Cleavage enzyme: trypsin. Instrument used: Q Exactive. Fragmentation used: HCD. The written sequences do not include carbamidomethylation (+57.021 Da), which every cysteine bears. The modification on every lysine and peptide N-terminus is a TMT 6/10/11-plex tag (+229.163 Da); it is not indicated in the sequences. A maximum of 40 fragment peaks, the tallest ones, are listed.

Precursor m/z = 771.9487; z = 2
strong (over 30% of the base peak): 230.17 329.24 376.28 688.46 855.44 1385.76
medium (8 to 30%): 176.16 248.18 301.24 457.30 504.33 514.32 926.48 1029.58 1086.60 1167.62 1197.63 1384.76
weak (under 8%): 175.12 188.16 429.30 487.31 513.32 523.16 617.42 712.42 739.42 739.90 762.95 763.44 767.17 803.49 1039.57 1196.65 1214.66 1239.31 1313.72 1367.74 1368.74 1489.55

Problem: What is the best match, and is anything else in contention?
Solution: {"VQGPEDALQK": "high"}

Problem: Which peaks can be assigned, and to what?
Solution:
mz,ion
230.17,tag ion
301.24,a1
329.24,b1
376.28,y1
429.30,a2
457.30,b2
487.31,y2-NH3
504.33,y2
514.32,b3
617.42,y3
688.46,y4
762.95,precursor-H2O(2+)
763.44,precursor-NH3(2+)
803.49,y5
855.44,b6
926.48,b7
1029.58,y7
1086.60,y8
1167.62,b9
1196.65,y9-H2O
1197.63,y9-NH3
1214.66,y9

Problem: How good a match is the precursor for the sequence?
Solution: Referenced to the computed m/z of 771.9482, the error is +0.6 ppm.